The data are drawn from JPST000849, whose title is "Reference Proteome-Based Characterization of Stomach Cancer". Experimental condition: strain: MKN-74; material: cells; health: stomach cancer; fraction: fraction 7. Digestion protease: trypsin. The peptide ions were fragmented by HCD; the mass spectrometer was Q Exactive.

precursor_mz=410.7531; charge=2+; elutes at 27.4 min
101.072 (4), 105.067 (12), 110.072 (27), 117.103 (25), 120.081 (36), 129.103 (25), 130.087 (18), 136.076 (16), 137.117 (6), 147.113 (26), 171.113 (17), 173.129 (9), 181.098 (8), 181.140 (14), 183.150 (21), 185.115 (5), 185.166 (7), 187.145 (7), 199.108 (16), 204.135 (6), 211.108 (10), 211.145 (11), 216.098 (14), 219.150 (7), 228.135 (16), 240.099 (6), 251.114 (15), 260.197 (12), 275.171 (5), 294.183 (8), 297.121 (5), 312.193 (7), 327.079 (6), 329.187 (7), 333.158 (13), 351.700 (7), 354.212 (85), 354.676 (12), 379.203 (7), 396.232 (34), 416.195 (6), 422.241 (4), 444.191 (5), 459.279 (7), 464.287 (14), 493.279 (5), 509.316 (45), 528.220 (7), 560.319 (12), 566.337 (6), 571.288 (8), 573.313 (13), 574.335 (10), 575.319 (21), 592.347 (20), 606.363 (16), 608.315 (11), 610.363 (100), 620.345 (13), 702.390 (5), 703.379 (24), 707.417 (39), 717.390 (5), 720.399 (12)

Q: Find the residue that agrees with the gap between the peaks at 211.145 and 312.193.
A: The spacing of 101.048 matches threonine (T), whose residue mass is 101.048.

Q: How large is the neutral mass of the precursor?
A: 819.492 Da, from (m/z − 1.00728) × 2.

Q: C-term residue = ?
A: Arginine, i.e. R.

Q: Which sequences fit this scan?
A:
* LPTISQR[+6.0201] (prob. 99%)

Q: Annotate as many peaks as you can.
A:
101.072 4 imm. Q
105.067 12 ?
110.072 27 ?
117.103 25 ?
120.081 36 ?
129.103 25 ?
130.087 18 ?
136.076 16 ?
137.117 6 ?
147.113 26 ?
171.113 17 ?
173.129 9 ?
181.098 8 ?
181.140 14 y1
183.150 21 a2
185.115 5 ?
185.166 7 ?
187.145 7 ?
199.108 16 ?
204.135 6 ?
211.108 10 ?
211.145 11 b2
216.098 14 ?
219.150 7 ?
228.135 16 ?
240.099 6 ?
251.114 15 ?
260.197 12 ?
275.171 5 ?
294.183 8 b3-H2O
297.121 5 ?
312.193 7 b3
327.079 6 ?
329.187 7 ?
333.158 13 ?
351.700 7 ?
354.212 85 y6++
354.676 12 ?
379.203 7 y3-NH3
396.232 34 y3
416.195 6 ?
422.241 4 ?
444.191 5 ?
459.279 7 ?
464.287 14 ?
493.279 5 ?
509.316 45 y4
528.220 7 ?
560.319 12 ?
566.337 6 ?
571.288 8 ?
573.313 13 ?
574.335 10 ?
575.319 21 ?
592.347 20 y5-H2O
606.363 16 ?
608.315 11 ?
610.363 100 y5
620.345 13 ?
702.390 5 ?
703.379 24 ?
707.417 39 y6
717.390 5 ?
720.399 12 ?

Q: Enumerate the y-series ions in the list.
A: y1, y3, y4, y5 and y6.